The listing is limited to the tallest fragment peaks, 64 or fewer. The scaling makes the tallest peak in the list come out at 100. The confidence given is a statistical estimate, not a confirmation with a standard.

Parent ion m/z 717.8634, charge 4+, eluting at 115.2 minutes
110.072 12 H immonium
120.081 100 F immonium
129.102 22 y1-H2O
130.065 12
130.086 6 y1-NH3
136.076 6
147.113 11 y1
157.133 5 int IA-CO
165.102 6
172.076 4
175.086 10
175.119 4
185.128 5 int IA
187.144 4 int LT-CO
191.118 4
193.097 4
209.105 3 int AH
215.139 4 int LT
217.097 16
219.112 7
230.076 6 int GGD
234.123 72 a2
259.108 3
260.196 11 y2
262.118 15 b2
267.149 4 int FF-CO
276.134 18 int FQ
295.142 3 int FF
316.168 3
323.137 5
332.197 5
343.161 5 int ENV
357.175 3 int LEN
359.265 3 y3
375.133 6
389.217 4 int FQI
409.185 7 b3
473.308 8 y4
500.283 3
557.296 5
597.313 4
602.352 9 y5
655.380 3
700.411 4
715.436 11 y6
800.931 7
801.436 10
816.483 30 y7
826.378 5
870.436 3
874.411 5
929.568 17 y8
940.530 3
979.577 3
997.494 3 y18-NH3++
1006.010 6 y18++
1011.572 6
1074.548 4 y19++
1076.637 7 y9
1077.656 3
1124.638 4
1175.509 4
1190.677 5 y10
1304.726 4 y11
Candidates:
1. NFFQIAHGGDFSDKNNFLTLENVLK	0.99
Modifications: none
Matched intensity: 72%
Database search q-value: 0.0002
Species: Tenebrio molitor
Order taken from the database: N1-F2, Q4-A6, G8-K14

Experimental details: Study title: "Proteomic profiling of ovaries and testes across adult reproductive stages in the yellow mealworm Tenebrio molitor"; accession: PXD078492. Organism: Tenebrio molitor. Recorded for this sample: material: ovary; time: 1 days post-eclosion. Protease used: trypsin. Run on Q Exactive HF, fragmented with HCD.